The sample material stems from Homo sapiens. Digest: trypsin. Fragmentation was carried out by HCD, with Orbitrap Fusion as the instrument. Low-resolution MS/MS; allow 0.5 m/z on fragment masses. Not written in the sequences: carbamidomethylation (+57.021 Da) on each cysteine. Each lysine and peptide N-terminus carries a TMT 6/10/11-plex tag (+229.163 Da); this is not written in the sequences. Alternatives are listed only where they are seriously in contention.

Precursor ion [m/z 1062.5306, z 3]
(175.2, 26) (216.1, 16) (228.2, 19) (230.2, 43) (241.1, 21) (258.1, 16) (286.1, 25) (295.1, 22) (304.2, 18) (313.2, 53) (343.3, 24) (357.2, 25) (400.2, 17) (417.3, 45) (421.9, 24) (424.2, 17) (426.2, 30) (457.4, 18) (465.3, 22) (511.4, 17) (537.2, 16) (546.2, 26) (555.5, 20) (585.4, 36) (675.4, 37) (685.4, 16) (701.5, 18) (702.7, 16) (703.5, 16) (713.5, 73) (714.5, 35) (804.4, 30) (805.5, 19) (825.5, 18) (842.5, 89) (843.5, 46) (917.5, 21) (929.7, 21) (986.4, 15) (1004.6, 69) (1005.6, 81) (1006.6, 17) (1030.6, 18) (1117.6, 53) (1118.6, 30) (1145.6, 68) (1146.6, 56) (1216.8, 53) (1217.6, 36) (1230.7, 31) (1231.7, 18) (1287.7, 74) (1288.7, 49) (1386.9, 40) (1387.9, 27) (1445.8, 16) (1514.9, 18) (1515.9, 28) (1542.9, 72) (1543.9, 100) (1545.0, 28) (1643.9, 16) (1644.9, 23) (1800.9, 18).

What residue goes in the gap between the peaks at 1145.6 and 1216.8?
Peak-to-peak difference 71.2; matches alanine (A), residue mass 71.0.

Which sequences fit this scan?
INQQESTDAAVQEPSQLISLEEENQR
How sure: 0.99
Not ruled out: none in contention

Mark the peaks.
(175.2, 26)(y1) (216.1, 16)(unassigned) (228.2, 19)(unassigned) (230.2, 43)(unassigned) (241.1, 21)(unassigned) (258.1, 16)(unassigned) (286.1, 25)(unassigned) (295.1, 22)(unassigned) (304.2, 18)(unassigned) (313.2, 53)(unassigned) (343.3, 24)(b1) (357.2, 25)(b4++) (400.2, 17)(y3-NH3) (417.3, 45)(y3) (421.9, 24)(b5++) (424.2, 17)(unassigned) (426.2, 30)(unassigned) (457.4, 18)(b2) (465.3, 22)(b6++) (511.4, 17)(unassigned) (537.2, 16)(unassigned) (546.2, 26)(y4) (555.5, 20)(unassigned) (585.4, 36)(b3) (675.4, 37)(y5) (685.4, 16)(a4) (701.5, 18)(unassigned) (702.7, 16)(unassigned) (703.5, 16)(unassigned) (713.5, 73)(b4) (714.5, 35)(b4 13C) (804.4, 30)(y6) (805.5, 19)(y6 13C) (825.5, 18)(b5-NH3) (842.5, 89)(b5) (843.5, 46)(b5 13C) (917.5, 21)(y7) (929.7, 21)(b6) (986.4, 15)(unassigned) (1004.6, 69)(y8) (1005.6, 81)(unassigned) (1006.6, 17)(unassigned) (1030.6, 18)(b7) (1117.6, 53)(y9) (1118.6, 30)(y9 13C) (1145.6, 68)(b8) (1146.6, 56)(b8 13C) (1216.8, 53)(b9) (1217.6, 36)(b9 13C) (1230.7, 31)(y10) (1231.7, 18)(y10 13C) (1287.7, 74)(b10) (1288.7, 49)(b10 13C) (1386.9, 40)(b11) (1387.9, 27)(b11 13C) (1445.8, 16)(y12) (1514.9, 18)(b12) (1515.9, 28)(unassigned) (1542.9, 72)(y13) (1543.9, 100)(unassigned) (1545.0, 28)(unassigned) (1643.9, 16)(b13) (1644.9, 23)(unassigned) (1800.9, 18)(unassigned).

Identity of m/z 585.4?
The ion observed at m/z 585.4 is b3. It represents the first 3 residues (INQ), charge 1+.

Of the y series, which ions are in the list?
y1, y3, y4, y5, y6, y7, y8, y9, y10, y12 and y13.

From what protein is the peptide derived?
Islet cell autoantigen 1 (ICA1, Q05084), residues 286 to 311.

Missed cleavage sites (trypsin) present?
Count: 0.